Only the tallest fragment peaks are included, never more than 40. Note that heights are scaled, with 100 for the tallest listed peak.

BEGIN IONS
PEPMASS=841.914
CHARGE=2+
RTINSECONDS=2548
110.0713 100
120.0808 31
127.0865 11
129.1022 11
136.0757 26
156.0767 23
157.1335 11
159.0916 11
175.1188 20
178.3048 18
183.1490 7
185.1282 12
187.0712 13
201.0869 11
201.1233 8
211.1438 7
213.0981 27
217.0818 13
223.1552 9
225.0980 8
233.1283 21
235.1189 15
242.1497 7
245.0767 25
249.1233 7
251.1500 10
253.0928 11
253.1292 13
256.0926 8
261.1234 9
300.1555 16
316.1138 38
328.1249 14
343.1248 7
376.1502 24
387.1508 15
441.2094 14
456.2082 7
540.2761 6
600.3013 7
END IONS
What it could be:
1) LADEAVASGSELVLDHG: good, 85%
Mods: none
Monoisotopic mass: 1681.8159 Da
Explained intensity: 40%
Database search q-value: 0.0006
Observed mass: 1681.813 Da
Fragment ions: Imm-H (110.0713) | a2+ (157.1335) | b2+ (185.1282) | y2+ (213.0981) | int AVA (242.1497) | b3+ (300.1555) | int ADE (316.1138) | y3+ (328.1249) | int ADEA (387.1508) | y4+ (441.2094) | y5+ (540.2761)

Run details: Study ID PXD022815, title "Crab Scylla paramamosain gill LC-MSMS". Taxon: Scylla paramamosain. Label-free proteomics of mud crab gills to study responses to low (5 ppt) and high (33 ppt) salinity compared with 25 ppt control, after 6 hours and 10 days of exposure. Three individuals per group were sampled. The proteins underwent trypsin digestion. Instrument and fragmentation method: Orbitrap Fusion Lumos, HCD.